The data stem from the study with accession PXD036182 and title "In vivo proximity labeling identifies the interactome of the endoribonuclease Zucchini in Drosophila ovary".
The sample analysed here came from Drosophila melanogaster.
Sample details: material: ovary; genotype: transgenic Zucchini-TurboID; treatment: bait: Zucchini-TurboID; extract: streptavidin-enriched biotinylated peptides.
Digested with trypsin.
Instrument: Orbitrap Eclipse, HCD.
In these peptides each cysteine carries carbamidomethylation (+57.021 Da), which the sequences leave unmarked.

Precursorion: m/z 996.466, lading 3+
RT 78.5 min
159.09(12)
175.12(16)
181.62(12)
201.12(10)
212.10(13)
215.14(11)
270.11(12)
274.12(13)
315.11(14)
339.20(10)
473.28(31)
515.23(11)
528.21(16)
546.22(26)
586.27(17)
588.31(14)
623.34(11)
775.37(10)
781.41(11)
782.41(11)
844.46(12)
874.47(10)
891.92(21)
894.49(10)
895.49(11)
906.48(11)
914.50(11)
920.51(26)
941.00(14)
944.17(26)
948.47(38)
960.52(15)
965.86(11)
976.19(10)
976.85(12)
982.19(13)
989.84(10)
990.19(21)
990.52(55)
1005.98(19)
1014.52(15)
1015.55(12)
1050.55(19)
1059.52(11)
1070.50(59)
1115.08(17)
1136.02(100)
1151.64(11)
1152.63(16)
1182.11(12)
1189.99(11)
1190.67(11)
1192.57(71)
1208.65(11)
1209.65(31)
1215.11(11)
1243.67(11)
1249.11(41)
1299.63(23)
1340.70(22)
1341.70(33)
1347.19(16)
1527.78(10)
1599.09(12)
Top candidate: ASACTLLMEDLAYCLTSEVRDDGQLR
Confidence in the match: 90%
Other possibilities: none
Share of listed intensity explained: 38%
Bond coverage: 11 of 25
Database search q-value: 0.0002
Residues whose order the peaks leave open: A1-C4, A12-D21, G23-L25
Identified fragments:
175.12 y1
212.10 b3-H2O
473.28 y4
586.27 b6-H2O
588.31 y5
891.92 y15++
948.47 y16++
1005.98 y17++
1070.50 y18++
1136.02 y19++
1192.57 y20++
1249.11 y21++
1299.63 y22++
Further peaks fit a co-eluting peptide: LYSTWMGGSILASLDTFK [z=2] - y5 623.34, y7 781.41, y8 894.49, y12 1208.65